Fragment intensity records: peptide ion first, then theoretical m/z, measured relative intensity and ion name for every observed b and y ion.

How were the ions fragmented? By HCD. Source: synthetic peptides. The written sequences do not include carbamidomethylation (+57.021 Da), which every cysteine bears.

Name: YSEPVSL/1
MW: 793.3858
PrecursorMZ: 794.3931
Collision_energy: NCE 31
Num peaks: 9
219.134 38 y2
251.103 17 b2
318.202 9 y3
380.145 8 b3
415.255 100 y4
477.198 15 b4
544.298 4 y5
576.266 5 b5
663.298 3 b6

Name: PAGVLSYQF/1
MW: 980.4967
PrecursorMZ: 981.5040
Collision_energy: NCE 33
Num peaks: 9
169.097 13 b2
226.119 44 b3
294.145 12 y2
325.187 100 b4
438.271 34 b5
457.208 4 y3
525.303 15 b6
688.366 6 b7
816.425 10 b8

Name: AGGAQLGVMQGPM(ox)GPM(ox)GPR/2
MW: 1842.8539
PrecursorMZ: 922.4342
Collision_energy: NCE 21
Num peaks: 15
385.183 12 b5
498.267 38 b6
630.303 12 y6
654.357 50 b8
730.346 12 y14²⁺
785.397 25 b9
794.376 25 y15²⁺
874.391 38 y8
913.456 88 b10
931.412 100 y9
970.477 25 b11
1059.471 38 y10
1190.511 75 y11
1346.601 62 y13
1459.685 12 y14

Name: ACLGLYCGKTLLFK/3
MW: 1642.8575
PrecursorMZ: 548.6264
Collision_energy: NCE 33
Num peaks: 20
147.113 27 y1
232.075 71 b2
294.181 28 y2
345.159 3 b3
402.181 1 b4
407.265 6 y3
483.776 18 y8²⁺
520.349 4 y4
565.307 51 y9²⁺
621.397 8 y5
621.849 15 y10²⁺
650.360 100 y11²⁺
706.902 61 y12²⁺
749.492 2 y6
786.917 6 y13²⁺
806.513 25 y7
966.544 31 y8
1129.607 21 y9
1242.692 2 y10
1299.713 3 y11

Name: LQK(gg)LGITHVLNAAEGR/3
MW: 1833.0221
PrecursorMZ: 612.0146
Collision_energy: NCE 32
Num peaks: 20
175.119 16 y1
232.140 13 y2
242.150 30 b2
432.220 12 y4
483.759 18 y9²⁺
484.288 24 b3
503.257 14 y5
534.283 17 y10²⁺
590.825 7 y11²⁺
617.300 48 y6
619.336 44 y12²⁺
675.878 44 y13²⁺
730.384 100 y7
796.947 64 y14²⁺
829.453 52 y8
830.462 41 b15²⁺
868.525 6 b7
966.512 21 y9
1067.559 26 y10
1237.665 10 y12

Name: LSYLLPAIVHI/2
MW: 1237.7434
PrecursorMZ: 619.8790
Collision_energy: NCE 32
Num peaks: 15
201.123 10 b2
269.161 53 y2
325.205 7 y6²⁺
364.187 47 b3
368.229 19 y3
381.747 3 y7²⁺
477.271 19 b4
481.313 5 y4
552.350 5 y5
590.355 3 b5
649.403 100 y6
762.487 30 y7
875.571 13 y8
1038.635 7 y9
1125.667 5 y10

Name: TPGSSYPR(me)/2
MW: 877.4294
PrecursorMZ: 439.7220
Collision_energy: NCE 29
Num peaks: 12
189.135 2 y1
199.108 11 b2
256.129 3 b3
286.187 7 y2
343.161 2 b4
389.198 100 y7²⁺
449.251 7 y3
536.283 16 y4
623.315 24 y5
680.336 89 y6
690.309 1 b7
777.389 12 y7